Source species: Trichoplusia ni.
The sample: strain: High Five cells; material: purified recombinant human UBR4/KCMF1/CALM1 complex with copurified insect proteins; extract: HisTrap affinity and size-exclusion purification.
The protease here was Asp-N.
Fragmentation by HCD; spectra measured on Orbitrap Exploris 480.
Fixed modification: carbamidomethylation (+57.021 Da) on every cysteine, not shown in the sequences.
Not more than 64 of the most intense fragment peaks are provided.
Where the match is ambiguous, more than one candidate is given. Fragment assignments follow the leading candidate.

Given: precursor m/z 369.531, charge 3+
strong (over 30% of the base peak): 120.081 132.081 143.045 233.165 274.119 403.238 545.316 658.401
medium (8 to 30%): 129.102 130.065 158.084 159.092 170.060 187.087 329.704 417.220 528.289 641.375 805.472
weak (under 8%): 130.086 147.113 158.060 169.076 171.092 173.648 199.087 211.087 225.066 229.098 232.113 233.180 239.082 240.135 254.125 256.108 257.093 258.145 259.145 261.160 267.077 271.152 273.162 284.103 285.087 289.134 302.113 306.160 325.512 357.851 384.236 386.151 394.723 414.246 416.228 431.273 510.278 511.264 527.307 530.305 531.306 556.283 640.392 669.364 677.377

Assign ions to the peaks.
120.081: F immonium, 129.102: y1-H2O, 130.086: y1-NH3, 147.113: y1, 159.092: W immonium, 233.165: int(FL-CO), 258.145: y2-NH3, 261.160: int(FL), 271.152: int(NR), 273.162: y4++, 274.119: a2, 284.103: b2-H2O, 302.113: b2, 329.704: y5++, 384.236: int(LNR), 394.723: y6-NH3++, 403.238: y6++, 414.246: y3-NH3, 431.273: y3, 527.307: y4-H2O, 528.289: y4-NH3, 531.306: int(FLNR), 545.316: y4, 641.375: y5-NH3, 658.401: y5, 805.472: y6

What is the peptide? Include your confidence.
- DWFLNRQK: 0.99

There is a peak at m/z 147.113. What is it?
The peak at m/z 147.113 is y1: the last residue (K), charge 1+.

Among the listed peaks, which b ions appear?
b2.

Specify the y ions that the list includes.
y1, y3, y4, y5 and y6.

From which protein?
Small ribosomal subunit protein uS13 (LOC113493481, A0A2H4WW82), residues 81 to 88.